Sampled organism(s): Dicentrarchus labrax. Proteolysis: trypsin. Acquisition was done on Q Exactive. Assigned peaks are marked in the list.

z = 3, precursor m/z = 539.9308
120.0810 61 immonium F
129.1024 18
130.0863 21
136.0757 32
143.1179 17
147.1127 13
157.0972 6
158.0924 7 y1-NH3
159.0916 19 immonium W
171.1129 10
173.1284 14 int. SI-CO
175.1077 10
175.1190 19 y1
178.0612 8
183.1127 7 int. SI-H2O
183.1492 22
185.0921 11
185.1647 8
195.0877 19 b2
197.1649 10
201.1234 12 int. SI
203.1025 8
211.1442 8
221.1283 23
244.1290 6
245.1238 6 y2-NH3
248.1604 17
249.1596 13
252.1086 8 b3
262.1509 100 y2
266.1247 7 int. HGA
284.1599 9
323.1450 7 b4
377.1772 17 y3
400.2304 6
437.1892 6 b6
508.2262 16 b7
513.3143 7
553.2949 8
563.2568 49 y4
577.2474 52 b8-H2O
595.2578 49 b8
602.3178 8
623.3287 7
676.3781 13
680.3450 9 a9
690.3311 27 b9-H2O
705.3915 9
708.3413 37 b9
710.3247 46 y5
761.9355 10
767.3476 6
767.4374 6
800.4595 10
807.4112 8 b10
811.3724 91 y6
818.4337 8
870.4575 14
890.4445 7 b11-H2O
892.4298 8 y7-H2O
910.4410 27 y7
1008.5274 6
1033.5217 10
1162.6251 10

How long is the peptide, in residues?
It has 16 residues.

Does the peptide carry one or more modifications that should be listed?
No.

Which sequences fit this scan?
- GHGAGGASIVTFWDSR (0.99)

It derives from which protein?
Alpha-amylase (amy2a, A0A8P4GQM6), residues 325 to 340.